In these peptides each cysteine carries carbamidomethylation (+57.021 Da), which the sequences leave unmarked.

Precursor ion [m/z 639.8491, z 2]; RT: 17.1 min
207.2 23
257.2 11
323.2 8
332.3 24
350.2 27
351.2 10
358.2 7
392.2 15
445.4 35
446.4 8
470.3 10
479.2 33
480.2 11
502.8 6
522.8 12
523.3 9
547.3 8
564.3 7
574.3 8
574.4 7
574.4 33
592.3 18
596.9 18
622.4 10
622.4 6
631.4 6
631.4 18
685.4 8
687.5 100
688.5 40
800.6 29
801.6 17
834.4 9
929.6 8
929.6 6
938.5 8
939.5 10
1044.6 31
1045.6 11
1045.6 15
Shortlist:
* SFDEIIEIGKK: firm
Mods: none
Chemical formula: C58H95N13O19
Theoretical neutral mass: 1277.6867 Da
Intensity explained: 73%
Bonds covered: 7 of 10
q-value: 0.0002
Protein: Long-chain-fatty-acid--CoA ligase 4 (FAA4, P47912)
Species: Saccharomyces cerevisiae
Residues whose order the peaks leave open: S1-F2, G9-K11
What each peak is: {"a2": 207.2, "y2-H2O": 257.2, "y3": 332.3, "b3": 350.2, "b3 iso1": 351.2, "y4": 445.4, "y4 iso1": 446.4, "b4": 479.2, "b4 iso1": 480.2, "y9++": 522.8, "a5": 564.3, "y5": 574.4, "b5": 592.3, "y6": 687.5, "y6 iso1": 688.5, "y7": 800.6, "y7 iso1": 801.6, "b7": 834.4, "y8": 929.6, "y9": 1044.6, "y9 iso1": 1045.6}

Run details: Sample species: Saccharomyces cerevisiae. Sample details: strain: BY4741; material: isolated vacuoles; genotype: wild type; time: stationary phase. Digestion protease: trypsin. Fragment masses are of low resolution, good to about 0.5 m/z.